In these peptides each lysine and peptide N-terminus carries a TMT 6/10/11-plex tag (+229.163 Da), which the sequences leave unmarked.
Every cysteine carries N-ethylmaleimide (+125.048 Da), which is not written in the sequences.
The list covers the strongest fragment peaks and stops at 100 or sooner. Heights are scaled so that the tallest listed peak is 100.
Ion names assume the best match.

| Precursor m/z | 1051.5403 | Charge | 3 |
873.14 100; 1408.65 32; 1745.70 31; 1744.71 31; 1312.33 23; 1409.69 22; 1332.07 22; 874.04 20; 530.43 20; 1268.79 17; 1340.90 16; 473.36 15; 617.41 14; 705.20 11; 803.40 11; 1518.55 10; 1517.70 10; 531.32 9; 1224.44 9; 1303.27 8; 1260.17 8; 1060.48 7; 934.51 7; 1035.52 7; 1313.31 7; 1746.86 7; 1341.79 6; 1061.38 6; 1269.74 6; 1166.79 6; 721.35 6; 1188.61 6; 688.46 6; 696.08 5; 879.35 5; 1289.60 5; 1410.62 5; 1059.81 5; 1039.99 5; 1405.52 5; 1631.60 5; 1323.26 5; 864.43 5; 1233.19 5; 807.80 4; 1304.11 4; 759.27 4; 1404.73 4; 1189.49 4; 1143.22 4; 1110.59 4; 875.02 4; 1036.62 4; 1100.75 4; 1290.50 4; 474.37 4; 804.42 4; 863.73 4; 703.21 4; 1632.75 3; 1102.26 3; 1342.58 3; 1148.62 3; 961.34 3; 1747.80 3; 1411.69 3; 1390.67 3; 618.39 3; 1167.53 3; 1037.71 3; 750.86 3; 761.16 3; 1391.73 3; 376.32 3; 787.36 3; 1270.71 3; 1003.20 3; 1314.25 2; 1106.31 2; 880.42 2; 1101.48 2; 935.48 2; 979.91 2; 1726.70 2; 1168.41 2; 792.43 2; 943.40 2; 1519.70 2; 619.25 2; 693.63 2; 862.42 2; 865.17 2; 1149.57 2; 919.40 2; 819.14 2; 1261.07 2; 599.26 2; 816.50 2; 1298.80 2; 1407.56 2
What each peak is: y1+ at 376.32, y2+ at 473.36, y2+ isotope at 474.37, y3+ at 530.43, y3+ isotope at 531.32, y4+ at 617.41, y4+ isotope at 618.39, y5+ at 688.46, y11++ at 705.20, b4+ at 787.36, y6+ at 803.40, y6+ isotope at 804.42, b13++ at 873.14, y7+ at 934.51, y7+ isotope at 935.48, b6-H2O+ at 943.40, b6+ at 961.34, y8+ at 1035.52, y8+ isotope at 1036.62, b7+ at 1060.48, b7+ isotope at 1061.38, y9+ at 1148.62, y9+ isotope at 1149.57, b8+ at 1188.61, b8+ isotope at 1189.49, b19++ at 1233.19, b20++ at 1268.79, b9+ at 1289.60, b9+ isotope at 1290.50, b21-H2O++ at 1303.27, b21++ at 1312.33, b22-H2O++ or b22-NH3++ at 1332.07, b22++ at 1340.90, y11-H2O+ at 1390.67, b10+ at 1404.73, y11+ at 1408.65, y11+ isotope at 1409.69, b11+ at 1517.70, b11+ isotope at 1518.55, b13+ at 1744.71, b13+ isotope at 1745.70
Leading candidate: CELSSSVQTDINLPYLTMDASGPK - 99%
Mods: only the fixed ones
Precursor mass error: +5.3 ppm
Matched intensity: 68%
Bond coverage: 17 of 23
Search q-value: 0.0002
Source protein: Stress-70 protein, mitochondrial (Hspa9, P38647)
Location: 317-340
Stretches of unproven order: C1-S4, N12-L13, P14-Y15

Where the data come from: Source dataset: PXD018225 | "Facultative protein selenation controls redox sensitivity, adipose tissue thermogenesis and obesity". Material from Mus musculus was analysed. The digestion used trypsin. MS/MS on LTQ Orbitrap Velos, fragmentation by CID. Fragments were measured at unit resolution, so match them within 0.5 m/z.